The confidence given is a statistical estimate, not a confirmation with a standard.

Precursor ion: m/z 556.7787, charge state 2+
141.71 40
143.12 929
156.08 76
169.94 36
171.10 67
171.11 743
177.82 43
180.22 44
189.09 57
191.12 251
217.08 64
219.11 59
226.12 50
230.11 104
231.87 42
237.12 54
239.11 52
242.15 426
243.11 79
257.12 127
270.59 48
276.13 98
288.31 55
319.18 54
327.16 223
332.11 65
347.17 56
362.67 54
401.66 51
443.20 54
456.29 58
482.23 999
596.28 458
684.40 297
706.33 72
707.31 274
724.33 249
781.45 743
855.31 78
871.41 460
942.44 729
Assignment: AVAFQNPQTH - 99%
Theoretical neutral mass: 1111.5411 Da; Precursor mass error: +1.6 ppm; Intensity explained: 76%; Backbone bonds with an ion: 7 of 9; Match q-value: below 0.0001; Species: Homo sapiens; Neutral mass: 1111.543 Da; Residues the ladder does not order: A1-V2, P7-Q8
Fragment assignments:
143.12 → a2
156.08 → y1
171.11 → b2
191.12 → int AF-CO
219.11 → int AF
226.12 → int PQ
230.11 → int QT
239.11 → y2-H2O
242.15 → b3
243.11 → int QN
257.12 → y2
276.13 → int FQ
327.16 → int PQT
347.17 → int AFQ
362.67 → y6²⁺
482.23 → y4
596.28 → y5
707.31 → y6-NH3
724.33 → y6
871.41 → y7
942.44 → y8

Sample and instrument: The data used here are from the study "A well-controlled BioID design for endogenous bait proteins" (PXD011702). Material from Homo sapiens was analysed. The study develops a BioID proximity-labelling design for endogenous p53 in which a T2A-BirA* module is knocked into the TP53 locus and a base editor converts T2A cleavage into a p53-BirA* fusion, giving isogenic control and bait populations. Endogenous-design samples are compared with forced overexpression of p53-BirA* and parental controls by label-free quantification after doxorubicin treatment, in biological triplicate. Recorded for this sample: strain: HCT116; material: cells; treatment: doxorubicin and biotin; dose: doxorubicin 1 µM; biotin 50 µM; time: 24 h; medium: McCoy's 5A with dialyzed FBS; extract: streptavidin enrichment of biotinylated proteins. For digestion, trypsin was used. Acquisition was done on Q Exactive. These are deconvoluted peaks, so an ion of higher charge, the precursor included, can appear at its 1+ m/z.